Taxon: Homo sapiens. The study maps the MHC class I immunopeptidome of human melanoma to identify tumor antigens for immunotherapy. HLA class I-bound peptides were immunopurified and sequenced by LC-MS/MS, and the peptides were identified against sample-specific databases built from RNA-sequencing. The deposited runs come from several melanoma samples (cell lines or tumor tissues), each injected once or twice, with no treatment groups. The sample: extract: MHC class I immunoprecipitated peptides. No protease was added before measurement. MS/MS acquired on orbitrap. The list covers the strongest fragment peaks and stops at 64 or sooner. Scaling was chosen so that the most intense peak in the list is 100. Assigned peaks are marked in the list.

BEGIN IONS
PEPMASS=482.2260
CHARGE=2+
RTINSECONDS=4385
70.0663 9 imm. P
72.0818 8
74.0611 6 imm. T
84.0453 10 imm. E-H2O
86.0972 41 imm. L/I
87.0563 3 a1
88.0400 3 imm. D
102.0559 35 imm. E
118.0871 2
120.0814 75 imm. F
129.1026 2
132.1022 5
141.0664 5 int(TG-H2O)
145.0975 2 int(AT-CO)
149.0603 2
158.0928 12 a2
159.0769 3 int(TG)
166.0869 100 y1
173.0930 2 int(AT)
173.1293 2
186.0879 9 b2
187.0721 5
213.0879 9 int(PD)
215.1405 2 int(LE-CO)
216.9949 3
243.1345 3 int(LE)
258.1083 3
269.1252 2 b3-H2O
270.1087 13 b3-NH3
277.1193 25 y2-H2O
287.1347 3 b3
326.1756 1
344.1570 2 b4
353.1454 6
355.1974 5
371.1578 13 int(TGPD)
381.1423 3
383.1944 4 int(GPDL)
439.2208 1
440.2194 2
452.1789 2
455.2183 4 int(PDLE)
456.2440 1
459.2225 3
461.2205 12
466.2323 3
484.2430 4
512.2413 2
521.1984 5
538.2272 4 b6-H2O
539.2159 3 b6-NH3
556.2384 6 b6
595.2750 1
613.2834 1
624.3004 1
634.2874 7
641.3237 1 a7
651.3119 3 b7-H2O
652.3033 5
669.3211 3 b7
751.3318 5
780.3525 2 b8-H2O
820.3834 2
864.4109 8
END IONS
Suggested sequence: NATGPDLEF
Certainty: 99%
Also possible: none
PTMs: none
Chemical formula: C42H62N10O16
Monoisotopic mass: 962.4345 Da
Backbone bonds with an ion: 6 of 8
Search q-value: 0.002
Protein: WD repeat-containing protein 47 (WDR47, O94967)
Protein positions: 696-704
Residues the ladder does not order: N1-A2, P5-D6